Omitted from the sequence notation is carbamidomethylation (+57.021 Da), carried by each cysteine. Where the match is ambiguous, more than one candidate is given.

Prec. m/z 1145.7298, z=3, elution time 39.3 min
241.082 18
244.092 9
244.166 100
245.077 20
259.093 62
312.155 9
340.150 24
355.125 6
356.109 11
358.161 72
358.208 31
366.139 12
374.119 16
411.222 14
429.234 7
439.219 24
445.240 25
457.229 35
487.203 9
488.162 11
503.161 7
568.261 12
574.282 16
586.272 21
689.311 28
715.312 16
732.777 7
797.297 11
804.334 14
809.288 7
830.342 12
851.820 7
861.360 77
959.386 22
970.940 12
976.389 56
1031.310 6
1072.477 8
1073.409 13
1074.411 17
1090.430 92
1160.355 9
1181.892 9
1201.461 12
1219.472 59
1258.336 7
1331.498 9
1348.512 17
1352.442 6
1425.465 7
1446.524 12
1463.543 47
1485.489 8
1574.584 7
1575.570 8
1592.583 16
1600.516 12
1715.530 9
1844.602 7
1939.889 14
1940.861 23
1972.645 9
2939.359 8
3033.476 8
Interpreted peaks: 241.082: b2-H2O; 244.092: internal DQ; 244.166: y2; 245.077: internal ED; 259.093: b2; 340.150: b3-H2O; 356.109: internal EED-H2O; 358.161: b3; 358.208: y3; 374.119: internal EED; 429.234: a4; 439.219: b4-H2O; 445.240: y4; 457.229: b4; 488.162: internal DDQE; 503.161: internal EEDE; 568.261: b5-H2O; 574.282: y5; 586.272: b5; 689.311: y6; 715.312: b6; 804.334: y7; 830.342: b7; 851.820: y15-H2O 2+; 861.360: y8; 959.386: b8; 976.389: y9; 1073.409: y10-NH3; 1074.411: b9; 1090.430: y10; 1201.461: y11-H2O; 1219.472: y11; 1331.498: y12-NH3; 1348.512: y12; 1352.442: b11-H2O; 1425.465: y24 2+; 1446.524: y13-NH3; 1463.543: y13; 1485.489: b12; 1574.584: y14-H2O; 1575.570: y14-NH3; 1592.583: y14; 1600.516: b13; 1715.530: b14; 1972.645: b16
Leading candidate: EEVVEEDEDS[Phospho]EDDDQEDEENDGDDESNPK
Match confidence: confident, 99%
Chemical formula: C128H188N33O76P
Calculated mass: 3434.1598 Da
Precursor mass error: +2.3 ppm
Intensity explained: 86%
Observed mass: 3434.168 Da
Order not fixed by the main ion series: S10-D12, P28-K29

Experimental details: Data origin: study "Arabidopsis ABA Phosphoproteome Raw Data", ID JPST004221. Sample species: Arabidopsis thaliana. Conditions of this sample: strain: Col-0; genotype: wild type; material: root; treatment: abscisic acid (ABA); dose: 50 µM; time: 0 min; extract: phosphopeptide enrichment (HAMMOC). The protein sample was treated with trypsin for digestion. Mass spectrometer: Q Exactive. Fragmentation method: HCD.